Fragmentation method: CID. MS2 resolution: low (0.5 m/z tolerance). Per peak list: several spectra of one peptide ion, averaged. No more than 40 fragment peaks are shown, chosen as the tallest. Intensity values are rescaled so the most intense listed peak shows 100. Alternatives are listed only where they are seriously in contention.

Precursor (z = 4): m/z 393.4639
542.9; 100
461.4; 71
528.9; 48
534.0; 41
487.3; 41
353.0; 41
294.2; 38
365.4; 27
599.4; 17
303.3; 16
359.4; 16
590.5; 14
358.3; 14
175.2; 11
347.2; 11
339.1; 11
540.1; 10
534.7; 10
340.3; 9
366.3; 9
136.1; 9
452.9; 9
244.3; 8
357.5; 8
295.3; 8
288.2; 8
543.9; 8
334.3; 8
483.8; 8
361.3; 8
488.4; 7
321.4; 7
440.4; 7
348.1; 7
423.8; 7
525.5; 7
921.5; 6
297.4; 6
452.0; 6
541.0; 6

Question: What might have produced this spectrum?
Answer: GVHVVTVNDYLAQR, 0.99

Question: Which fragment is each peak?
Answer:
175.2  y1
303.3  y2
487.3  y4
244.3  y4^2
440.4  y7^2
540.1  y9^2
294.2  b3
297.4  b6^2
347.2  b7^2
921.5  b9
461.4  b9^2
542.9  b10^2
599.4  b11^2
534.0  b10-H2O^2
136.1  Imm-Y
488.4  y4 isotope

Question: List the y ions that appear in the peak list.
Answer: y1, y2, y4, y7 and y9.

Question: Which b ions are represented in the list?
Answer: b3, b6, b7, b9, b10 and b11.

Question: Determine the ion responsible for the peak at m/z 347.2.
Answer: m/z 347.2: b7^2, the first 7 residues (GVHVVTV), charge 2+.

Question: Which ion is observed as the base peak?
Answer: Identity of m/z 542.9: b10^2 - the first 10 residues (GVHVVTVNDY), charge 2+.